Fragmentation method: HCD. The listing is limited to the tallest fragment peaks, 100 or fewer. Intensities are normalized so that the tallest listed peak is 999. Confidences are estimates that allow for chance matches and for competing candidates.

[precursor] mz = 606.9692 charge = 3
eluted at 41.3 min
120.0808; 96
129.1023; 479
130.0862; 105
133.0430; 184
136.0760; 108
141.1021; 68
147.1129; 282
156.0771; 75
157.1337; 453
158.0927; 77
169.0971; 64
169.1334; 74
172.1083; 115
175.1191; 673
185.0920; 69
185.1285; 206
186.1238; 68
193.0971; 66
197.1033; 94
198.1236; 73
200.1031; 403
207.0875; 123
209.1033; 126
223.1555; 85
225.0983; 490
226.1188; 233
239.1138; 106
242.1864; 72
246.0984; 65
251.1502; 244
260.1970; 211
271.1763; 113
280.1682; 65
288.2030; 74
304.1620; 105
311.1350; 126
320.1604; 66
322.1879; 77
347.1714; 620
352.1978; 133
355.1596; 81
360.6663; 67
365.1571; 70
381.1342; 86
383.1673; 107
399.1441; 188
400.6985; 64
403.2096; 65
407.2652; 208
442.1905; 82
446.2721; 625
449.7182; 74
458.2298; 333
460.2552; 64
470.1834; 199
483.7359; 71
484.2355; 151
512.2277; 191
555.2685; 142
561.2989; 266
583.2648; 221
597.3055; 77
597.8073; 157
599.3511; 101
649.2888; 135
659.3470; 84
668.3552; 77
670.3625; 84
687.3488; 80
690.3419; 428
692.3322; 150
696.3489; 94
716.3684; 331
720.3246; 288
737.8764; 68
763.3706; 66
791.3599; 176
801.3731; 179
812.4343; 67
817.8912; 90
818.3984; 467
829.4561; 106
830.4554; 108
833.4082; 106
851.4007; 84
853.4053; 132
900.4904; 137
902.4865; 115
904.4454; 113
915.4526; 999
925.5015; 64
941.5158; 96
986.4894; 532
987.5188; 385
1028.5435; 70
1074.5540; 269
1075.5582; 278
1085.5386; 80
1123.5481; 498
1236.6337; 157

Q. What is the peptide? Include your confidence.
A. {"IAC[Carbamidomethyl]THLHAPQEDSAIR": "very strong"}

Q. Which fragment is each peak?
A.
imm. C(cam)	133.0430
a2	157.1337
y1-NH3	158.0927
y1	175.1191
b2	185.1285
y2-NH3	271.1763
y2	288.2030
LHA internal	322.1879
THL internal	352.1978
PQE internal	355.1596
C[Carbamidomethyl]TH-H2O internal	381.1342
C[Carbamidomethyl]TH internal	399.1441
y7-H2O++	400.6985
y4	446.2721
y8-NH3++	449.7182
y8++	458.2298
AC[Carbamidomethyl]TH internal	470.1834
C[Carbamidomethyl]THL internal	512.2277
a5	555.2685
y5	561.2989
b5	583.2648
a6	668.3552
y12++	687.3488
y6	690.3419
b6	696.3489
y13++	737.8764
y7-NH3	801.3731
y14++	817.8912
y7	818.3984
b7	833.4082
y15++	853.4053
b8	904.4454
y8	915.4526
y9	986.4894
y10	1123.5481
y11	1236.6337